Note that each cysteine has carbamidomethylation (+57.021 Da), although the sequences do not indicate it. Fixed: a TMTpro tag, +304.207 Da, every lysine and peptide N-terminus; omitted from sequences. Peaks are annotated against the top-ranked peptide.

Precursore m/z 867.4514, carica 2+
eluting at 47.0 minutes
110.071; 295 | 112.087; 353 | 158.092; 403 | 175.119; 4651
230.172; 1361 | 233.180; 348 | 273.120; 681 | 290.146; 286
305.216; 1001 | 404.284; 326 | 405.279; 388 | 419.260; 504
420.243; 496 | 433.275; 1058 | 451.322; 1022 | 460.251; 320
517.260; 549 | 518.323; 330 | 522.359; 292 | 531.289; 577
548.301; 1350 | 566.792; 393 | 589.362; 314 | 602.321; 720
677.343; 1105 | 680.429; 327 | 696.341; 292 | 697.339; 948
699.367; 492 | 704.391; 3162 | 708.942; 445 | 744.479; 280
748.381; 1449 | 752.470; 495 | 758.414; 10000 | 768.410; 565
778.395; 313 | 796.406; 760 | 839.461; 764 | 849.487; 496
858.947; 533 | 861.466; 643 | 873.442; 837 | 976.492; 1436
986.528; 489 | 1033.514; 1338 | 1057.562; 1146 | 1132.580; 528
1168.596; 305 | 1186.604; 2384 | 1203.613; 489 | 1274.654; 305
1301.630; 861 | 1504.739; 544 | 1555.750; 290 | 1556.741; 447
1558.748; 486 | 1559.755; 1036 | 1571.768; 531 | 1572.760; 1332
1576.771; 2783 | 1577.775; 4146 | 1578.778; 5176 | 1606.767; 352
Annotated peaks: 175.119 [y1 +R] | 290.146 [y2 +D] | 460.251 [y4 +AV] | 531.289 [y5 +A] | 602.321 [y6 +A] | 758.414 [y8 +GV] | 873.442 [y9 +D] | 986.528 [y10 +L] | 1057.562 [y11 +A] | 1186.604 [y12 +E] | 1301.630 [y13 +D] | 433.275 [b1 +Q] | 548.301 [b2 +D] | 677.343 [b3 +E] | 748.381 [b4 +A] | 861.466 [b5 +L] | 976.492 [b6 +D] | 1033.514 [b7 +G] | 1132.580 [b8 +V] | 1203.613 [b9 +A] | 1274.654 [b10 +A] | 158.092 [y1-17] | 273.120 [y2-17] | 1168.596 [y12-18] | 405.279 [a1] | 858.947 [prec-17^2] | 112.087 [immonium R-17] | 305.216 [whole tag]
Putative peptide: QDEALDGVAAAVDR
Posterior probability: 99%
Modified residues: only the fixed ones
Monoisotopic mass: 1732.8916 Da
Intensity explained: 52%
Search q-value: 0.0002
Measured neutral mass: 1732.888 Da

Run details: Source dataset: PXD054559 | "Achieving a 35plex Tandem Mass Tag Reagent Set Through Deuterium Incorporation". The sample was obtained from Homo sapiens. For digestion, trypsin was used. Spectra were acquired by HCD fragmentation.